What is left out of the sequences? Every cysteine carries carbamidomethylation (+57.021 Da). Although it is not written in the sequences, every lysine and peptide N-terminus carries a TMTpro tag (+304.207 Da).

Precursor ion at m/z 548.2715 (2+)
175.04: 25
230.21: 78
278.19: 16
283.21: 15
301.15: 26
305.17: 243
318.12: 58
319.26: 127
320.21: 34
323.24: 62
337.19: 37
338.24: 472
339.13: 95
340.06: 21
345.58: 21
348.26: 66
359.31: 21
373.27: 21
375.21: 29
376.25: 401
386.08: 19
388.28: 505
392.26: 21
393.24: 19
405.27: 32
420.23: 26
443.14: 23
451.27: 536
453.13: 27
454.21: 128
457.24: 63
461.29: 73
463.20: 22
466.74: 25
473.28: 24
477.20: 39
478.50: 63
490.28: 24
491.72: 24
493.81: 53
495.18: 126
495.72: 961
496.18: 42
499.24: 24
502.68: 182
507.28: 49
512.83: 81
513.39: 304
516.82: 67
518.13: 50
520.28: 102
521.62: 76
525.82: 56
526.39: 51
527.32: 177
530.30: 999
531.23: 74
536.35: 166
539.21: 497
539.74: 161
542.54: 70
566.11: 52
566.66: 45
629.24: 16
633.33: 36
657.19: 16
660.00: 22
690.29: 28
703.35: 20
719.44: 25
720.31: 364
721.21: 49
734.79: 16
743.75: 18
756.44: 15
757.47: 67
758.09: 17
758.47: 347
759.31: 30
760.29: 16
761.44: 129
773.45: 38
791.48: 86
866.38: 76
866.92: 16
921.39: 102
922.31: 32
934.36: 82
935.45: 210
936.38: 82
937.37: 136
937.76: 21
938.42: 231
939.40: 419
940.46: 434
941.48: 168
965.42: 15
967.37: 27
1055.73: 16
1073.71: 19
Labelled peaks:
mz,ion
175.04,y1
463.20,y4
720.31,y6
376.25,b1
473.28,b2
633.33,b3
690.29,b4
761.44,b5
921.39,b6
318.12,y2-NH3
388.28,y3-H2O
348.26,a1
539.21,precursor-H2O(2+)
721.21,y6 M+1
922.31,b6 M+1
Peptide: APCGACR
Est. probability: 90%
Modified residues: only the fixed ones
Monoisotopic mass: 1094.5286 Da
Mass error: -0.1 ppm
Explained intensity: 20%
Bond coverage: 6 of 6
Protein match: Formaldehyde dehydrogenase MscR, NAD/mycothiol-dependent / S-nitrosomycothiol reductase MscR (KY5_1139, A0A291Q3T2)
Residues: 91-97
Species: Streptomyces formicae
Observed mass: 1094.528 Da
Residues whose order the peaks leave open: none

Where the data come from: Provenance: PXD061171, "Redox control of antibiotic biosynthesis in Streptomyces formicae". The sample was prepared from Streptomyces formicae. Sample conditions: material: whole-cell biomass; medium: SFM agar; time: 5 days growth. Proteins were proteolysed with trypsin. Mass spectrometer: Orbitrap Eclipse. Fragmentation method: CID. MS2 resolution: low (0.5 m/z tolerance).